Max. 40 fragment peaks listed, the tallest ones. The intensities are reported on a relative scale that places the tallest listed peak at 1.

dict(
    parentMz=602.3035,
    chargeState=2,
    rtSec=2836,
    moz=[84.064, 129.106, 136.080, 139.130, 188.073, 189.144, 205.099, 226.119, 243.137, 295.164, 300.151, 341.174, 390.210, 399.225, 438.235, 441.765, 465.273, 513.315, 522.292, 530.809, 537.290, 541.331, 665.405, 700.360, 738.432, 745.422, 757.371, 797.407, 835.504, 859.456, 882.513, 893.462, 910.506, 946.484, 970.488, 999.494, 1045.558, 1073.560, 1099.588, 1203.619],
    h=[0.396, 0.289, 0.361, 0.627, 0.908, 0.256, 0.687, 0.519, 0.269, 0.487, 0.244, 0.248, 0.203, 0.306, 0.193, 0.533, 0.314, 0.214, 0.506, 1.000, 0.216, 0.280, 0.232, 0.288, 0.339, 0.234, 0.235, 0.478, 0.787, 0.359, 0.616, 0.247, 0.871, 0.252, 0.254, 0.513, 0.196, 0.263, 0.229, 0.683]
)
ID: SEQNKLGELW [firm]
Modifications: none | Monoisotopic mass: 1202.5932 Da | Intensity explained: 16% | Cleavages seen: 5 of 9 | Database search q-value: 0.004 | Taxon: Homo sapiens
Peak identities: 205.099 -> y1, 700.360 -> b6, 745.422 -> y6, 757.371 -> b7, 859.456 -> y7, 970.488 -> y8-NH3, 999.494 -> b9

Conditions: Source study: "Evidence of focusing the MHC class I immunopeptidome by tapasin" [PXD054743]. Material from Homo sapiens was analysed. Non-denaturing cell lysis, MHC class I immunoaffinity purification with pan-HLA class I antibody W6/32, acid elution of peptides, fractionation into 9 peptide pools per line; DDA on a SCIEX TripleTOF 5600+. Sample conditions: strain: LCL 721.220; material: B-lymphoblast cell line; genotype: HLA-B*44:05 with tapasin; extract: MHC class I immunoaffinity purified peptides, acid eluted; fraction: 2. These are peptides measured without any protease digest. Source instrument: TripleTOF 5600.